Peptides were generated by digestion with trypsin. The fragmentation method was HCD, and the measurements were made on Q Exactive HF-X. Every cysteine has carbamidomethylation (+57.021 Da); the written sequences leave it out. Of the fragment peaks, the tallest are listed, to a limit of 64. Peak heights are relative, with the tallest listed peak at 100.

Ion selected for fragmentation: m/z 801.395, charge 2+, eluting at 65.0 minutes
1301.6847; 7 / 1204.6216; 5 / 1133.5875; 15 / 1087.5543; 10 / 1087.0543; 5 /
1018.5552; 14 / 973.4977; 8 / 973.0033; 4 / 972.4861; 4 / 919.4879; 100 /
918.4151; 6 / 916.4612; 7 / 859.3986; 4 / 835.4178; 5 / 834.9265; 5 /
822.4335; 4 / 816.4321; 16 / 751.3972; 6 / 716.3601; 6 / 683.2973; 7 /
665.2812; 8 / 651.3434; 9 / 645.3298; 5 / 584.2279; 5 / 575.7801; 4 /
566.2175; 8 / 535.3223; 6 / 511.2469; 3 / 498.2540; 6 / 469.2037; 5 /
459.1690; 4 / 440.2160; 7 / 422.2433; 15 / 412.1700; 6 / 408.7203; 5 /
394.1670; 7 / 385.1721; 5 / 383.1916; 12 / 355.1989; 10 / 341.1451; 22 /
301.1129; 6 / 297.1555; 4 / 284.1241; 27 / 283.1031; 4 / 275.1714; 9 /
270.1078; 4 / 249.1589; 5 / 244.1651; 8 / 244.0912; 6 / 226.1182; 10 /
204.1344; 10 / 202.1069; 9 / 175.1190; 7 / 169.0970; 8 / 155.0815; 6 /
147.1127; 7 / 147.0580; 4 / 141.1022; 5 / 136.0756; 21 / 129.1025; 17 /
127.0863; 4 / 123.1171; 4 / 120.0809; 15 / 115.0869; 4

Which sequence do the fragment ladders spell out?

Precursor: m/z 801.395; charge: 2+; neutral mass: 1600.775 Da.

With water plus a proton (19.018) as the starting point, the y ladder from the C-terminus reads:
y1 147.1127: +128.0949 = K
y2 204.1344: +57.0217 = G
y3 275.1714: +71.0370 = A
y4 422.2433: +147.0719 = F
y5 535.3223: +113.0790 = L/I
y7 751.3972: +216.0749 = possibly D + T, or E + S (order not shown)
y8 822.4335: +71.0363 = A
y9 919.4879: +97.0544 = P
y10 1018.5552: +99.0673 = V
y11 1133.5875: +115.0323 = D
y12 1204.6216: +71.0341 = A
y13 1301.6847: +97.0631 = P
Spacing between the final y ion and MH+: 300.10 = residues left unassigned

b series read N-terminus first; origin at a proton (1.007):
b? 244.0912: +243.0839 = possibly D + Q, or E + N, or G + W (order not shown)
b? 301.1129: +57.0217 = G
b? 469.2037: +168.0908 = possibly A + P (order not shown)
b? 584.2279: +115.0242 = D
b? 683.2973: +99.0694 = V

That gives (243.0839 Da)GPADVPA(216.0749 Da)LFAGK; these steps do not settle the rest. Any L could be I.

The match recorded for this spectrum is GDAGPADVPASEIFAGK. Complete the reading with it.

The gap of 243.0839 is GDA, calculated 243.086.
The gap of 216.0749 is SE, calculated 216.075.
Calculated mass 1600.773 Da; observed 1600.775 Da.

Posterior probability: 99%
Annotation:
Imm-F	120.08
internal GP-CO	127.09
y1-H2O	129.10
internal PA-CO	141.10
y1	147.11
internal GP	155.08
internal PA	169.10
y2	204.13
internal AGP	226.12
b3	244.09
y3	275.17
b4-H2O	283.10
internal PAD	284.12
internal AGPA	297.16
b4	301.11
internal DAGP	341.15
internal VPAS	355.20
internal PADV	383.19
internal PASE	385.17
y4	422.24
b6	469.20
internal PASEI	498.25
y5	535.32
b7-H2O	566.22
b7	584.23
y13++	651.34
b8-H2O	665.28
b8	683.30
y7	751.40
y8	822.43
y9	919.49
y10	1018.56
y11	1133.59
y12	1204.62
y13	1301.68